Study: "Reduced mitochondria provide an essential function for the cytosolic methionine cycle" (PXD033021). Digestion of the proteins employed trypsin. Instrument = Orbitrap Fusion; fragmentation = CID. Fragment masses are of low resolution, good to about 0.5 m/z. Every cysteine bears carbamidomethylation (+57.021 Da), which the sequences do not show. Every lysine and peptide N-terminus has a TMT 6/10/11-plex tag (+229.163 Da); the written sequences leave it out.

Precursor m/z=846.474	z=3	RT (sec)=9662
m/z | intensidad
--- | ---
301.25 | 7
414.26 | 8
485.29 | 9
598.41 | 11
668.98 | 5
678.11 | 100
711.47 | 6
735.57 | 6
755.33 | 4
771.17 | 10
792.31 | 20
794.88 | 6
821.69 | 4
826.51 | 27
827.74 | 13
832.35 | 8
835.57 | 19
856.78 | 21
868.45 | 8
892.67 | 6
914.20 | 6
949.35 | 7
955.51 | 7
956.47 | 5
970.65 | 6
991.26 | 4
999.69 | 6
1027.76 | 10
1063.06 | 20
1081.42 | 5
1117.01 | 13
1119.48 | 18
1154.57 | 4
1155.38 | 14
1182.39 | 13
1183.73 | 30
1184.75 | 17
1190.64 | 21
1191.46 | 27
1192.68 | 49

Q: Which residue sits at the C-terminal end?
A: R = arginine.

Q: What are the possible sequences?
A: AIALLDELDKELNTYAMR, confident

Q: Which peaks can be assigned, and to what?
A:
m/z 301.25: b1
m/z 414.26: b2
m/z 485.29: b3
m/z 598.41: b4
m/z 668.98: y9-H2O(2+)
m/z 678.11: y9(2+)
m/z 711.47: b5
m/z 735.57: y10(2+)
m/z 755.33: y6
m/z 771.17: b10(2+)
m/z 792.31: y11(2+)
m/z 826.51: b6
m/z 835.57: b11(2+)
m/z 856.78: y12(2+)
m/z 868.45: y7
m/z 914.20: y13(2+)
m/z 955.51: b7
m/z 956.47: b7 iso1
m/z 970.65: y14(2+)
m/z 999.69: b14(2+)
m/z 1063.06: y16(2+)
m/z 1117.01: b16(2+)
m/z 1119.48: y17(2+)
m/z 1182.39: b17(2+)
m/z 1183.73: b9
m/z 1184.75: b9 iso1

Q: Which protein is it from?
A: Nucleolar protein 58 (PAPYR_4660, A0ABQ8URK7), residues 159 to 176.

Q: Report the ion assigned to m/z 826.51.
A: m/z 826.51 is labelled b6, which refers to the first 6 residues (AIALLD), charge 1+.